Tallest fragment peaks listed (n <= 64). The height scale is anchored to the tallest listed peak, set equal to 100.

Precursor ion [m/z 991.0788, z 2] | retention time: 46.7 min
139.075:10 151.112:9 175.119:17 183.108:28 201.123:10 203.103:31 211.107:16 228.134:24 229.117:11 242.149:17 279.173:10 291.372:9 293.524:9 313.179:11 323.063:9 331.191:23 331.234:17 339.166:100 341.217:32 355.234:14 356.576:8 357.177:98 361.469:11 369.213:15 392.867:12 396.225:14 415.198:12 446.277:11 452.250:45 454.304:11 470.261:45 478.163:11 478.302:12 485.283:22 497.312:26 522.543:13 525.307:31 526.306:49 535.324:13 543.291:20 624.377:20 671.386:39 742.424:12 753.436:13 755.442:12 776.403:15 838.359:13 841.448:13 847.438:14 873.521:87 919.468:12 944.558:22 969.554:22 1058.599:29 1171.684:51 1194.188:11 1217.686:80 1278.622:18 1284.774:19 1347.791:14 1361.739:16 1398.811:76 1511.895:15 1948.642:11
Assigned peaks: y3 +KIA at 331.234, y4 +F at 478.302, y5 +G at 535.324, y8 +PLQ at 873.521, y9 +A at 944.558, y10 +N at 1058.599, y11 +I at 1171.684, y12 +I at 1284.774, y13 +N at 1398.811, y14 +I at 1511.895, b2 +EV at 229.117, b3 +Q at 357.177, b4 +L at 470.261, b2-H2O at 211.107, b3-H2O at 339.166, b4-H2O at 452.250, a2 at 201.123, int VQ at 228.134, int QL at 242.149, int VQL at 341.217, int QLI at 355.234, int INAP at 396.225, int GFKI at 446.277, int VQLI at 454.304, int PLQGF at 543.291, int PLQGFK at 671.386
First choice: EVQLINIINAPLQGFKIA
Estimated confidence: 99%
Formula: C92H153N23O25
Theoretical neutral mass: 1980.1408 Da
Matched intensity: 56%
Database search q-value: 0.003
Source protein: Uncharacterized protein (LOC112291799, A0A2K1JIX3)
Measured neutral mass: 1980.143 Da
Specificity: one end was not made by the enzyme
Order not shown by the fragments: E1-V2, P11-Q13, K16-A18

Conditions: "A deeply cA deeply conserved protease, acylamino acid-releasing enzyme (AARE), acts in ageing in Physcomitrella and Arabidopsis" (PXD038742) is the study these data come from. Recorded for this sample: organism: Physcomitrella patens. The protease used was trypsin. Mass spectrometer used: Q Exactive.